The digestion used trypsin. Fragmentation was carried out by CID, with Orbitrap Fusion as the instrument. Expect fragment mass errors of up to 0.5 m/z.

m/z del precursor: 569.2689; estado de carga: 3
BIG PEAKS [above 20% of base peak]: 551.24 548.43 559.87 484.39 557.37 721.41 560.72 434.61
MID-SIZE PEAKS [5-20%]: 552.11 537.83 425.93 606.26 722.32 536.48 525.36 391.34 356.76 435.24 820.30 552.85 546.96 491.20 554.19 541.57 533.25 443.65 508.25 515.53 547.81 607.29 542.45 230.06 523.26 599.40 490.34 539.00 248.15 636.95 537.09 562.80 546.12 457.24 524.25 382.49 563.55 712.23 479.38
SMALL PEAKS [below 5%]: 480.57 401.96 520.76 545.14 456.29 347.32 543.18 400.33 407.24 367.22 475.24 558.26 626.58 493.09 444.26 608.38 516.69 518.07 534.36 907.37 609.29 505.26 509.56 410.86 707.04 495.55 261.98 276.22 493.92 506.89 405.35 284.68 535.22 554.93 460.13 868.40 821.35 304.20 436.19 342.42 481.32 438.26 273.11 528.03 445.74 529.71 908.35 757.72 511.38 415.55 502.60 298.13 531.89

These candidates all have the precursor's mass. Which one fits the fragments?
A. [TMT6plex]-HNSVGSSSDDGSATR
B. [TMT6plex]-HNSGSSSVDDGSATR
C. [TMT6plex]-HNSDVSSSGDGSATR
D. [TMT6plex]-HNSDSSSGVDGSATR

The answer is B.

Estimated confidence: almost certain, 99%
Explained peaks: y2 = 276.22 | y5 = 491.20 | y6 = 606.26 | y7 = 721.41 | y8 = 820.30 | y9 = 907.37 | y11^2 = 541.57 | b1 = 367.22 | b5^2 = 356.76 | b8-H2O^2 = 484.39 | b9^2 or b3-NH3 = 551.24 | y7 iso1 = 722.32 | y8 iso1 = 821.35 | y9 iso1 = 908.35